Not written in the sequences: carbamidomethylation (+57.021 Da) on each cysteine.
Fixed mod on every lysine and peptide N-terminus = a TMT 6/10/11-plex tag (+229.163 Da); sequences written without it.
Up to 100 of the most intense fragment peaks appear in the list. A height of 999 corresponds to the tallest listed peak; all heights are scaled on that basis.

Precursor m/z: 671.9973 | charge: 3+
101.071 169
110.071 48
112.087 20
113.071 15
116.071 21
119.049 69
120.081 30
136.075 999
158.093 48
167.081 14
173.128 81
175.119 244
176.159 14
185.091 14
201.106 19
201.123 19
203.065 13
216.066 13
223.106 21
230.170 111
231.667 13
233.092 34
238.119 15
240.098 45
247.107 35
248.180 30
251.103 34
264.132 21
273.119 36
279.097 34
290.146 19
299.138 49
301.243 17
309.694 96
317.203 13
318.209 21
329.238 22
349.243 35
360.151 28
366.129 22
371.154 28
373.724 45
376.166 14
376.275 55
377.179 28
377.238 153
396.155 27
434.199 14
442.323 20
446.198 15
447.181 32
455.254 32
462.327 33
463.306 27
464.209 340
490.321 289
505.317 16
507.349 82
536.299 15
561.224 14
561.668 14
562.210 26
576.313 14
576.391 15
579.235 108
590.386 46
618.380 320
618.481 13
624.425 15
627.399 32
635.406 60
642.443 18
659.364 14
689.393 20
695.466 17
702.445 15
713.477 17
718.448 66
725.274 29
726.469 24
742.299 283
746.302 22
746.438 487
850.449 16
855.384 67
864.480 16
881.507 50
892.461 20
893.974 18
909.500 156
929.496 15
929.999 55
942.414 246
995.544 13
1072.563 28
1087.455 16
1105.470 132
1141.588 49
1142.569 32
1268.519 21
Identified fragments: 175.119 [y1 +R], 290.146 [y2 +D], 377.179 [y3 +S], 464.209 [y4 +S], 579.235 [y5 +D], 742.299 [y6 +Y], 855.384 [y7 +I], 942.414 [y8 +S], 1105.470 [y9 +Y], 377.238 [b1 +F], 490.321 [b2 +L], 618.380 [b3 +Q], 746.438 [b4 +Q], 909.500 [b5 +Y], 1072.563 [b6 +Y], 158.093 [y1-NH3], 273.119 [y2-NH3], 360.151 [y3-NH3], 446.198 [y4-H2O], 447.181 [y4-NH3], 561.224 [y5-H2O], 562.210 [y5-NH3], 725.274 [y6-NH3], 1141.588 [b7-H2O], 1142.569 [b7-NH3], 349.243 [a1], 462.327 [a2], 590.386 [a3], 881.507 [a5], 173.128 [int SI-CO], 201.123 [int SI], 203.065 [int DS], 223.106 [int YS-CO], 233.092 [int YS-H2O], 251.103 [int YS], 279.097 [int YD], 366.129 [int YDS], 101.071 [Q immonium], 112.087 [R-NH3 immonium], 120.081 [F immonium], 136.075 [Y immonium], 230.170 [tag ion]
Possible identities:
* FLQQYYSIYDSSDR [confident, 99%]
Modified residues: only the fixed ones; Chemical formula: C89[13C]4H133N20[15N]O29; Calculated monoisotopic mass: 2012.9683 Da; Precursor error: +0.9 ppm; Matched intensity: 76%; Bond coverage: 13 of 13; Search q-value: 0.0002; Protein's organism: Gallus gallus; Order taken from the database: none

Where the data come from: Sample organism: Gallus gallus. Sample details: strain: specific-pathogen-free chicken; material: bursa of Fabricius; fraction: 5. The proteins had been digested by trypsin. MS2 spectra: HCD, acquired on Q Exactive Plus.